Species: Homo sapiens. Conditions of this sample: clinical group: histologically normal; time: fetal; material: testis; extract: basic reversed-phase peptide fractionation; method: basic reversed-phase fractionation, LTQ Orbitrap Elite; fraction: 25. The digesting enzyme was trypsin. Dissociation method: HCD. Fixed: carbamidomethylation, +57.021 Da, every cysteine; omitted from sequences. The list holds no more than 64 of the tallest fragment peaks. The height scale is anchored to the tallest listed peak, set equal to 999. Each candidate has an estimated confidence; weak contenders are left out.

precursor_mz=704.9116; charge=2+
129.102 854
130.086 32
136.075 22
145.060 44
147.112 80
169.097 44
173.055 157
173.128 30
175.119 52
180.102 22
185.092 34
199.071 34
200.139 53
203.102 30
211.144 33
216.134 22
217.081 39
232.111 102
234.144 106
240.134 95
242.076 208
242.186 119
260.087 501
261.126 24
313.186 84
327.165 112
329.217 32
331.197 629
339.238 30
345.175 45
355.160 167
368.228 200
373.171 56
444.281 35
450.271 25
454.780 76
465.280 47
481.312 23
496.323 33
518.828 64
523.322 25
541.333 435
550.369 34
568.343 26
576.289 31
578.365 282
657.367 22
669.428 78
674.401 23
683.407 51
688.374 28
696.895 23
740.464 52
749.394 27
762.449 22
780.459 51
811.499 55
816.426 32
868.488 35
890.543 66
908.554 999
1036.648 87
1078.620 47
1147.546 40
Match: [Carbamyl]-ESLKPAAKPLPSK (confidence 99%)
Theoretical neutral mass: 1407.8086 Da | Error: +0.1 ppm | Share of listed intensity explained: 86% | Bonds covered: 12 of 12 | Taxon: Homo sapiens | Precursor neutral mass: 1407.809 Da | Order not shown by the fragments: none
Peak identities: 129.102 y(1)-H2O, 130.086 y(1)-NH3, 145.060 a(1), 147.112 y(1), 169.097 int(PA), 173.055 b(1), 185.092 int(PS), 200.139 int(AK), 211.144 int(PL), 216.134 y(2)-H2O, 234.144 y(2), 240.134 int(PAA), 242.076 b(2)-H2O, 242.186 int(LK), 260.087 b(2), 313.186 y(3)-H2O, 329.217 int(SLK), 331.197 y(3), 339.238 int(LKP), 345.175 a(3), 355.160 b(3)-H2O, 368.228 int(KPAA), 373.171 b(3), 444.281 y(4), 454.780 y(9)^2, 465.280 int(PAAKP), 518.828 y(10)^2, 523.322 y(5)-H2O, 541.333 y(5), 578.365 int(PAAKPL), 669.428 y(6), 740.464 y(7), 811.499 y(8), 868.488 b(8), 890.543 y(9)-H2O, 908.554 y(9), 1036.648 y(10), 1078.620 b(10)